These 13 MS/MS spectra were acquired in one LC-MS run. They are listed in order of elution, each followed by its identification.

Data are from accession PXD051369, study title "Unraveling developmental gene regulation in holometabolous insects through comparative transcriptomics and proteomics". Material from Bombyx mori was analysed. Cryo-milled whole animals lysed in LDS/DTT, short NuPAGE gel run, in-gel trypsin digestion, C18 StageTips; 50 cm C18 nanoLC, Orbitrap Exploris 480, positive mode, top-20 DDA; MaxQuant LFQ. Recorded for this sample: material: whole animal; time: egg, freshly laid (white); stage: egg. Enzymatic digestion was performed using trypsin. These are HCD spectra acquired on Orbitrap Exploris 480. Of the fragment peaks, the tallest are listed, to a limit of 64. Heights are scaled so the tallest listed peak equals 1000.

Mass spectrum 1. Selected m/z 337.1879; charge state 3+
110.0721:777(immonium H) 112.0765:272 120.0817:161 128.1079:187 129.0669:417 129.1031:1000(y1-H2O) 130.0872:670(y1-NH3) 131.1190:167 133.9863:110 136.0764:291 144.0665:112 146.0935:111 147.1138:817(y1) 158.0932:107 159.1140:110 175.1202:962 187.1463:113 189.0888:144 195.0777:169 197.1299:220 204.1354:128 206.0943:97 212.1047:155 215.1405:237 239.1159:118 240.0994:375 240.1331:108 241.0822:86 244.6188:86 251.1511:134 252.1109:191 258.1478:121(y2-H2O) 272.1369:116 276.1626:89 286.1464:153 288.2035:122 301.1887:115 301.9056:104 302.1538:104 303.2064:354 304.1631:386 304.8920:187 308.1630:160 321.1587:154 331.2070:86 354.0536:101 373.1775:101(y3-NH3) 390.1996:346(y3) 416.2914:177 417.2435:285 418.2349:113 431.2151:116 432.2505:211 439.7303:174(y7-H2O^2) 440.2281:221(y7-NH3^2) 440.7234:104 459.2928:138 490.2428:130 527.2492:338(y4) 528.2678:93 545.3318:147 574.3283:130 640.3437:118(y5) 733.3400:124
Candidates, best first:
1) IQQIHNEK: 95%
Modifications: none
Matched intensity: 33%
Protein: K Homology domain-containing protein (A0A8R2QUL6)
Position in protein: 637-644
Order not fixed by the main ion series: I1-Q3, N6-E7

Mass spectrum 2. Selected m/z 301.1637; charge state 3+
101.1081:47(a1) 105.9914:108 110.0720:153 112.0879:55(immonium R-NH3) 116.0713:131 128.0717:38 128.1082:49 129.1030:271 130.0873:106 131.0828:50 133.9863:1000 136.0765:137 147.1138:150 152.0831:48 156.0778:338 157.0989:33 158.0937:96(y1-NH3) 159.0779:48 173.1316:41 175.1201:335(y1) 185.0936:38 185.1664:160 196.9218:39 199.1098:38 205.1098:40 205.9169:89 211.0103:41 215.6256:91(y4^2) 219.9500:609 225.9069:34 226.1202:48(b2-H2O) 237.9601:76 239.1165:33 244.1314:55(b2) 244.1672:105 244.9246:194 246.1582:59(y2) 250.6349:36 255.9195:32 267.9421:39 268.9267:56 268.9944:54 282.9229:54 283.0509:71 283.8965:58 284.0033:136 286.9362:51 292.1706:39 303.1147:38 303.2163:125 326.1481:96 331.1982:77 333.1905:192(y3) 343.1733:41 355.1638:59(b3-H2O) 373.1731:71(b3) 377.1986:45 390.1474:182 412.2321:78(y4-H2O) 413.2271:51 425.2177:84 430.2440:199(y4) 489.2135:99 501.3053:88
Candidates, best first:
1) KDEVPSAR: 99%
Modifications: none
Matched intensity: 19%
Order not fixed by the main ion series: K1-D2

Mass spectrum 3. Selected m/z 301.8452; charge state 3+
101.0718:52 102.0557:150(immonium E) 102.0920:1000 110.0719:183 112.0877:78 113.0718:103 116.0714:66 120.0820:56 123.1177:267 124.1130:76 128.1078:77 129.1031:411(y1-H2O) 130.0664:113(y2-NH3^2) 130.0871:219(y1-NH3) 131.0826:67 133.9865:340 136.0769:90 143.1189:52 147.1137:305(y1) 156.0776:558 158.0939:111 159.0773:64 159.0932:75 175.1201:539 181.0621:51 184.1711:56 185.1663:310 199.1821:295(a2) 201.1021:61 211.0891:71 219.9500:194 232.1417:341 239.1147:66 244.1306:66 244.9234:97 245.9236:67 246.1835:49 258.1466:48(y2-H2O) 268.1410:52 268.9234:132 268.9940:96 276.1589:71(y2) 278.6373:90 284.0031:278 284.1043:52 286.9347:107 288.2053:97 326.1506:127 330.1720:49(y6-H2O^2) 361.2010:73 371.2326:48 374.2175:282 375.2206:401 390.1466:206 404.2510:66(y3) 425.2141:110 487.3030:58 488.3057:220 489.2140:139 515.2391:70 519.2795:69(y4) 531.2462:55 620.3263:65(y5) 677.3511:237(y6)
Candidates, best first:
1) LLGTDKEK: 99%
Modifications: none
Matched intensity: 21%
Order not fixed by the main ion series: none

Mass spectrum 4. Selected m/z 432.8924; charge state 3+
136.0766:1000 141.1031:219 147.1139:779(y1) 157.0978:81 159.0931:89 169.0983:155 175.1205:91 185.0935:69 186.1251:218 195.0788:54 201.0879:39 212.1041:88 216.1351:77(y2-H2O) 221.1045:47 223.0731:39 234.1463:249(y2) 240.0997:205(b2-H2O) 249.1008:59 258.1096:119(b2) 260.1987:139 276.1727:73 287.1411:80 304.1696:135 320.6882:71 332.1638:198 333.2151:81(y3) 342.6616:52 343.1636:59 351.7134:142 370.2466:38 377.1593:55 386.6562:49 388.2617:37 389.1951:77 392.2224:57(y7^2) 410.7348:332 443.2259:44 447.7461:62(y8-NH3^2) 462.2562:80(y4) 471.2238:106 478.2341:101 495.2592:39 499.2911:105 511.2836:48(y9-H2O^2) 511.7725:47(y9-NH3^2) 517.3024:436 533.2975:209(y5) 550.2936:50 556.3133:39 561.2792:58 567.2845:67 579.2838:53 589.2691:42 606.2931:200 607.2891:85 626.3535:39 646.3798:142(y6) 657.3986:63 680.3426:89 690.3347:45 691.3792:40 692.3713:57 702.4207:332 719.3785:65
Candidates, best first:
1) EQQQHIAEVSK: 99%
Modifications: none
Matched intensity: 27%
Protein: TUG ubiquitin-like domain-containing protein (A0A8R2GAD7)
Position in protein: 228-238
Order not fixed by the main ion series: E1-Q2

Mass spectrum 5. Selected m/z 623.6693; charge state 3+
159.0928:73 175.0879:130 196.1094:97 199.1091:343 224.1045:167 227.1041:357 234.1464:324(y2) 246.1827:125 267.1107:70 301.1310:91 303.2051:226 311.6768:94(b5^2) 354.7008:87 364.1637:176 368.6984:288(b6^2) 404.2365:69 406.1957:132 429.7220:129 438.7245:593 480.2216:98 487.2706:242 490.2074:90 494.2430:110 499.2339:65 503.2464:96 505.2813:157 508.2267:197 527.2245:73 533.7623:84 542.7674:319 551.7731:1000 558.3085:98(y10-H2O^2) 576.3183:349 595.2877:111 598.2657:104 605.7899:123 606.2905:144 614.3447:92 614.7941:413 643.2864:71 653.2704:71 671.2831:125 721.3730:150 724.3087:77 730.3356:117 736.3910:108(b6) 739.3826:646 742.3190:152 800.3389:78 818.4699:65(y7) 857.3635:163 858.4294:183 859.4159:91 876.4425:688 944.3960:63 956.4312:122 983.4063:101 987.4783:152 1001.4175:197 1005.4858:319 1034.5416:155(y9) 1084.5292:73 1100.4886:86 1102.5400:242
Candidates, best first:
1) RLHTNNVSELQETISK: 90%
Modifications: none
Matched intensity: 10%
Protein: 30K protein 24 (101735775, H9B457)
Position in protein: 42-57
Order not fixed by the main ion series: R1-N5, S8-E9, L10-I14, S15-K16

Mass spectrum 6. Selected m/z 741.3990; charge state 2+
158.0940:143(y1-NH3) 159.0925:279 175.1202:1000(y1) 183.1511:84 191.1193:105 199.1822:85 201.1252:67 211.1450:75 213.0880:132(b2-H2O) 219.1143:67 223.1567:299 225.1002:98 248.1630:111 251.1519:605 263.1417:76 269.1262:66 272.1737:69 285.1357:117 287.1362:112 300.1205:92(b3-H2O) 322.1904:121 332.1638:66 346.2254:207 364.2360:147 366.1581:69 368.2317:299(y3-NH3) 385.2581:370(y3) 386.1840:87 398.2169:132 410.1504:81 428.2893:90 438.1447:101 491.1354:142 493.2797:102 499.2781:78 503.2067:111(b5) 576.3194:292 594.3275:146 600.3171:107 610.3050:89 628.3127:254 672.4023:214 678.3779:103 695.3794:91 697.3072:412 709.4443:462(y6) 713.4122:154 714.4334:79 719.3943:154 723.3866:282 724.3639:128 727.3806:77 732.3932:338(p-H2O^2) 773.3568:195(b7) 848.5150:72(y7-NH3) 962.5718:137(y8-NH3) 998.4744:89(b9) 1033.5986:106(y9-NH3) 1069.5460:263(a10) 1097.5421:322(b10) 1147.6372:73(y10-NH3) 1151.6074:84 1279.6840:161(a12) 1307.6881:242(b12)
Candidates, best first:
1) [+42.0106]-STSNANRPQVPLR: 90%
Modifications: acetylation on the N-terminus
Matched intensity: 42%
Protein: Cullin-1 (A0A8R1WRU8)
Position in protein: 2-14
Order not fixed by the main ion series: S1-A5, N6-R7, P8-Q9, P11-L12

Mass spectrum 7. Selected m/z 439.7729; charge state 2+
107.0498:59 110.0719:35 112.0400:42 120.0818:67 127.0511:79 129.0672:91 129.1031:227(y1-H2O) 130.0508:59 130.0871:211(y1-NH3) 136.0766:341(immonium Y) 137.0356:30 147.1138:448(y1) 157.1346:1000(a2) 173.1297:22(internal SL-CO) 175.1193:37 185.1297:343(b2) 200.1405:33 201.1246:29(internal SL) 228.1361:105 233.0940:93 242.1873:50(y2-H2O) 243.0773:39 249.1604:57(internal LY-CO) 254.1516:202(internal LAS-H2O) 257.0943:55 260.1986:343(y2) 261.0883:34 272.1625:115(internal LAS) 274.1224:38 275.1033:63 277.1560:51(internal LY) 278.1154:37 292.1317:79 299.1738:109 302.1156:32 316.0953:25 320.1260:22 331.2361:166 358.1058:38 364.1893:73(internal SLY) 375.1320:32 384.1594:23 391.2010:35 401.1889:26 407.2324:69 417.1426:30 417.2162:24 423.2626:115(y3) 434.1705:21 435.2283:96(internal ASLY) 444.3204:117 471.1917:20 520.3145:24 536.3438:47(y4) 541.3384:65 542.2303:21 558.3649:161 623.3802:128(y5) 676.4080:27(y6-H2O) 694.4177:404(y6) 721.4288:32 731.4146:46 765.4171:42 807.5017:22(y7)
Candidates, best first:
1) ALASLYLK: 99%
Modifications: none
Matched intensity: 66%
Order not fixed by the main ion series: none

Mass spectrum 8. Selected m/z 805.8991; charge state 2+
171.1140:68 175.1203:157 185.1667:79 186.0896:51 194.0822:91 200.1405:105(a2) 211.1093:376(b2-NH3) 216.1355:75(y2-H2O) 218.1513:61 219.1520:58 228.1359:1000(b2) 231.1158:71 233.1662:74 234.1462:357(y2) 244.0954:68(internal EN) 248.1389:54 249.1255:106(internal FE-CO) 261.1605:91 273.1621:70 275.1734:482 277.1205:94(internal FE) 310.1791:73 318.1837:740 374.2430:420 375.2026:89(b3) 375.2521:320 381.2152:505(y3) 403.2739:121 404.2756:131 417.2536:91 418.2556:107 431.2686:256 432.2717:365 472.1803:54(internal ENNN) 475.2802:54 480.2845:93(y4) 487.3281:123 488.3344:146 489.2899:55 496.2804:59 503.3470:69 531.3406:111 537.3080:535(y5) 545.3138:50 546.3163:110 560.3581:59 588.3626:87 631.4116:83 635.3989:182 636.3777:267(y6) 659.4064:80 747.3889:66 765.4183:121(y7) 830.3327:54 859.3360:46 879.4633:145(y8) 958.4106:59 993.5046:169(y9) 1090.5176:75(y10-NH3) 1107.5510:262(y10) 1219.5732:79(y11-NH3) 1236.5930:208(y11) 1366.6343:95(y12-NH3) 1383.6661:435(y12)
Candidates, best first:
1) VQFENNNEVGVFSK: 99%
Modifications: none
Matched intensity: 49%
Protein: Eukaryotic translation initiation factor 6 (733105, Q1HQ59)
Position in protein: 5-18
Order not fixed by the main ion series: V1-Q2, S13-K14

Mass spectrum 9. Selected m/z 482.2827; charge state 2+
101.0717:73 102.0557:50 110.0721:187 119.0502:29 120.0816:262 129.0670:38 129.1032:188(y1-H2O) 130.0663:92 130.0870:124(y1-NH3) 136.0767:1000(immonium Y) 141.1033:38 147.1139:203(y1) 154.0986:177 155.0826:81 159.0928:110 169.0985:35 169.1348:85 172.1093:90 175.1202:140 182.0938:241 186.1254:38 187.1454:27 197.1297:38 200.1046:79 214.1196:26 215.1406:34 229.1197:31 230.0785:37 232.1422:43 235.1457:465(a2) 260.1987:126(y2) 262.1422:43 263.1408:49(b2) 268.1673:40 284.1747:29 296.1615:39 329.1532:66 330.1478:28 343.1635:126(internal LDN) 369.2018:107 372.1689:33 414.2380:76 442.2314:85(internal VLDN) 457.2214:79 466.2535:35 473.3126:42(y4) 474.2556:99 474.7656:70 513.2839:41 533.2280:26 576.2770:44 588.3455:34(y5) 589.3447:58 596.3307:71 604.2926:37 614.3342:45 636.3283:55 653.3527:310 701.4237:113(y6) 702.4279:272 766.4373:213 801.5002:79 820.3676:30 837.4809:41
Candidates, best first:
1) YVLDNVLK: 98%
Modifications: none
Matched intensity: 38%
Order not fixed by the main ion series: Y1-V2, N5-V6

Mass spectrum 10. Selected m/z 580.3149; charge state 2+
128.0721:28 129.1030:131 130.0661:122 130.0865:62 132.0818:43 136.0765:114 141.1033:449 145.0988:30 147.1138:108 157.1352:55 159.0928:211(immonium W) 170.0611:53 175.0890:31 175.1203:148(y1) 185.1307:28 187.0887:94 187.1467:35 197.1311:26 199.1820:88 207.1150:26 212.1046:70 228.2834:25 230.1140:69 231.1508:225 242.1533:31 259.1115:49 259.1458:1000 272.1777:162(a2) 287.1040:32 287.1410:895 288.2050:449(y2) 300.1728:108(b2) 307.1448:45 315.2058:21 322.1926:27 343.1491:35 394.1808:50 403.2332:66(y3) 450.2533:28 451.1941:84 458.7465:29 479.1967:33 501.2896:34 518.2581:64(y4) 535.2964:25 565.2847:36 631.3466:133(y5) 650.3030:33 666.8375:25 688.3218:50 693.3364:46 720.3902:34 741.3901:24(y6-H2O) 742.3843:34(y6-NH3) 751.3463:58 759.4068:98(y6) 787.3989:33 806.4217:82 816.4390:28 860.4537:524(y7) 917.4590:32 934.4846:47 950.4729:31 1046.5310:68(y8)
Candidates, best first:
1) IWTQIDDIR: 99%
Modifications: none
Matched intensity: 30%
Order not fixed by the main ion series: none

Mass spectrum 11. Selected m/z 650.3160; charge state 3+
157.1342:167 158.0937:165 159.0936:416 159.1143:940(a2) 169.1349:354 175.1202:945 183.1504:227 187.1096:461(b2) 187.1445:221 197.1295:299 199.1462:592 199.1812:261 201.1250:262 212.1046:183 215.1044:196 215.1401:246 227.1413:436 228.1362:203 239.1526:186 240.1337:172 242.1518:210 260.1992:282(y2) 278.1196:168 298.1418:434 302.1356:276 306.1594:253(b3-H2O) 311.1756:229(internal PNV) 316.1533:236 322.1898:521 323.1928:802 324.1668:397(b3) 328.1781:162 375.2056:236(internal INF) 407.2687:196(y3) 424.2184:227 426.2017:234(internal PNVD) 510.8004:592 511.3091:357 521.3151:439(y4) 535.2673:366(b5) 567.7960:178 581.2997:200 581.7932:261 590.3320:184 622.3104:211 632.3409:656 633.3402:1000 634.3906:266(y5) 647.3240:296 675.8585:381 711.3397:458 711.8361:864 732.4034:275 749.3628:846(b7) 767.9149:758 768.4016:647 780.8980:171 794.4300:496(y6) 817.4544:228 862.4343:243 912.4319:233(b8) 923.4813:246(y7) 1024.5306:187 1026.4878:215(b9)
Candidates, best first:
1) SVHPNVDYNEC[+57.0215]INFLK: 99%
Modifications: carbamidomethylation on C11
Matched intensity: 27%
Order not fixed by the main ion series: S1-V2, P4-N5, V6-D7, L15-K16

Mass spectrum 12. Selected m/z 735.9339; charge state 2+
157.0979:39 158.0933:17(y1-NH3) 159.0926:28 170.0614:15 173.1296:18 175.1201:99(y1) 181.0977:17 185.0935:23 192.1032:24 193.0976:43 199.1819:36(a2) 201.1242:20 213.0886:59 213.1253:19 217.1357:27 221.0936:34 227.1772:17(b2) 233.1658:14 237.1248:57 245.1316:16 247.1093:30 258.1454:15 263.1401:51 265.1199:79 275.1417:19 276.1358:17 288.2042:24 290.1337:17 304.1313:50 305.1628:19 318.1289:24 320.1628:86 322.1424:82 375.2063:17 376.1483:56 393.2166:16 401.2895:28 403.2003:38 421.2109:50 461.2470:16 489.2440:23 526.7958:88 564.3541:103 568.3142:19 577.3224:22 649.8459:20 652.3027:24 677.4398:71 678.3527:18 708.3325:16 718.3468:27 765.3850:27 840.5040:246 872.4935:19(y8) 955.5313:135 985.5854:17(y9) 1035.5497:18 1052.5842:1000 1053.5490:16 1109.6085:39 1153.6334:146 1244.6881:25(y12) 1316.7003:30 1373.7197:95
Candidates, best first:
1) ILSTAIDDALLVAR: 90%
Modifications: none
Matched intensity: 6%
Order not fixed by the main ion series: S3-A5, D7-A13
Apparently also in the isolation window: VGYTPDYIYLLR/2 at m/z 736.90, with b2 = 157.10; y2 = 288.20; b3 = 320.16; y3 = 401.29; b4 = 421.21; y4 = 564.35; y5 = 677.44; y6 = 840.50; y7 = 955.53; y8 = 1052.58; y9 = 1153.63; y10 = 1316.70; y11 = 1373.72

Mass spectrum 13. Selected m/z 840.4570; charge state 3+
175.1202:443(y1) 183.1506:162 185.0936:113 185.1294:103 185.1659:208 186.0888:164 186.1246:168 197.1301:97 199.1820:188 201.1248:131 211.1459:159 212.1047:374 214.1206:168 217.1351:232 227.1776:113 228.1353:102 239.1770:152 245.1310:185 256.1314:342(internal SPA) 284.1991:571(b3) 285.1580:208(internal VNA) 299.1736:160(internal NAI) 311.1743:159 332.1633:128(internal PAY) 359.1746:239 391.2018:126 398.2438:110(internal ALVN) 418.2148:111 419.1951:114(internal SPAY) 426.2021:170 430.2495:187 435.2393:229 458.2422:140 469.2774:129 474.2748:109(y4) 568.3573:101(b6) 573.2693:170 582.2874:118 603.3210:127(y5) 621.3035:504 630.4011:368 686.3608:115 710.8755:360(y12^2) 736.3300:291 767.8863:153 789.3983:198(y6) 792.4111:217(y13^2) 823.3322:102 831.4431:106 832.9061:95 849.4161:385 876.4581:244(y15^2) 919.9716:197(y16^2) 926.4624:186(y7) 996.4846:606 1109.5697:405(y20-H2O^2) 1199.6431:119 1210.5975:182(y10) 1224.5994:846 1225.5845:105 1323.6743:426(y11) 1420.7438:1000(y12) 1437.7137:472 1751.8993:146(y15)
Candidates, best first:
1) VALVNAISPAYPLGNLHWEGIER: 99%
Modifications: none
Matched intensity: 40%
Protein: NADH dehydrogenase [ubiquinone] 1 alpha subcomplex subunit 9, mitochondrial (101738045, A0A8R2AJB3)
Position in protein: 318-340
Order not fixed by the main ion series: V1-L3, V4-A6, P9-A10, G14-L16, G20-E22